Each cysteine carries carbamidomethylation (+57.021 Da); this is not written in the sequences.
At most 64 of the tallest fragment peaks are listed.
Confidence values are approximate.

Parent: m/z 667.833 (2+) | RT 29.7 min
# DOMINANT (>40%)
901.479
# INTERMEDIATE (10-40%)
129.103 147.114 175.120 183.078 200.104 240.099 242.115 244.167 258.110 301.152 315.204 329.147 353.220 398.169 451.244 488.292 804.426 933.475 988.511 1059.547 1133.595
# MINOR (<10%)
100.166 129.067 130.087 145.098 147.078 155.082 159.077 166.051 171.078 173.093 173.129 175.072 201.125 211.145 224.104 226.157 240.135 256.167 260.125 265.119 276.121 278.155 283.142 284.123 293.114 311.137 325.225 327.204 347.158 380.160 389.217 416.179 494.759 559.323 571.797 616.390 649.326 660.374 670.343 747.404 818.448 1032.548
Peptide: SSTASPGSTAVVDR
How sure: 99%
Modified residues: none | Chemical formula: C53H91N17O23 | Matched intensity: 50% | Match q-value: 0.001 | Protein match: Endoplasmic reticulum transmembrane protein (CAALFM_C202410WA, A0A1D8PGL1) | Organism: Candida albicans | Measured neutral mass: 1333.651 Da | Specificity: one end was not made by the enzyme | Residues whose order the peaks leave open: A10-V11, V12-D13
Interpreted peaks: 145.098 is int TA-CO, 147.078 is a(2), 155.082 is int PG, 159.077 is int AS, 173.093 is int TA, 175.072 is b(2), 175.120 is y(1), 224.104 is int SPG-H2O, 242.115 is int SPG, 258.110 is b(3)-H2O, 260.125 is int STA, 276.121 is b(3), 329.147 is b(4)-H2O, 347.158 is b(4), 389.217 is y(3), 416.179 is b(5)-H2O, 451.244 is y(9)^2+, 494.759 is y(10)^2+, 559.323 is y(5), 571.797 is y(12)-H2O^2+, 660.374 is y(6), 747.404 is y(7), 804.426 is y(8), 901.479 is y(9), 988.511 is y(10), 1059.547 is y(11)

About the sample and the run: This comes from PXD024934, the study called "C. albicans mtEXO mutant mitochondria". The material is from Candida albicans. The sample: material: isolated mitochondria; extract: FASP trypsin digest. Proteins were cut into peptides with trypsin. The instrument was LTQ Orbitrap Elite, and the fragmentation method was HCD.